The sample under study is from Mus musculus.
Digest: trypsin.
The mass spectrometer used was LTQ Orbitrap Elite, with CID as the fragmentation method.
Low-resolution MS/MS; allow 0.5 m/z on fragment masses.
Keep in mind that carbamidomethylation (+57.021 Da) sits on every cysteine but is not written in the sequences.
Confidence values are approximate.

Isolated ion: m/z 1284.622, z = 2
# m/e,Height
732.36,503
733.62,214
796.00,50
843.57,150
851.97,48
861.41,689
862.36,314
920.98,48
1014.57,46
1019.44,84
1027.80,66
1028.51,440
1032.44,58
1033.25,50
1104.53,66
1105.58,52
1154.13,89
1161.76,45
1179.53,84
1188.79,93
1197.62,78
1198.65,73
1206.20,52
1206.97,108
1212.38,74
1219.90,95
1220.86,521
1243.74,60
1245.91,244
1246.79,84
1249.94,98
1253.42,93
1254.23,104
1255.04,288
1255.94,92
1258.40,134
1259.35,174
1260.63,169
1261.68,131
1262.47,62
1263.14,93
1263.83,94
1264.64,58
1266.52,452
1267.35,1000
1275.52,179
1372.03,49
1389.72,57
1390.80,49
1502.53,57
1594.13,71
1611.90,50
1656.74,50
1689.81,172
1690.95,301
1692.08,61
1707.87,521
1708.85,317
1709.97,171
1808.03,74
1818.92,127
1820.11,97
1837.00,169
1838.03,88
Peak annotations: 732.36 y6, 861.41 y7, 862.36 y7 iso1, 920.98 y15++, 1032.44 b10-H2O, 1104.53 y9, 1105.58 y9 iso1, 1154.13 b20++, 1179.53 b11, 1197.62 b21++, 1243.74 y10-NH3, 1260.63 y10, 1261.68 y10 iso1, 1275.52 p-H2O++, 1389.72 y11, 1390.80 y11 iso1, 1689.81 b15-H2O, 1707.87 b15, 1708.85 b15 iso1, 1818.92 b16-H2O, 1820.11 b16-H2O iso1, 1837.00 b16, 1838.03 b16 iso1
Candidate sequences:
- EGVVEITGKHEERQDEHGYISR	90%
Elemental formula: C108H170N34O39
Explained intensity: 40%
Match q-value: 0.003
Source protein: Heat shock protein beta-1 (Hspb1, P14602)
Protein positions: 119-140
Precursor neutral mass: 2567.229 Da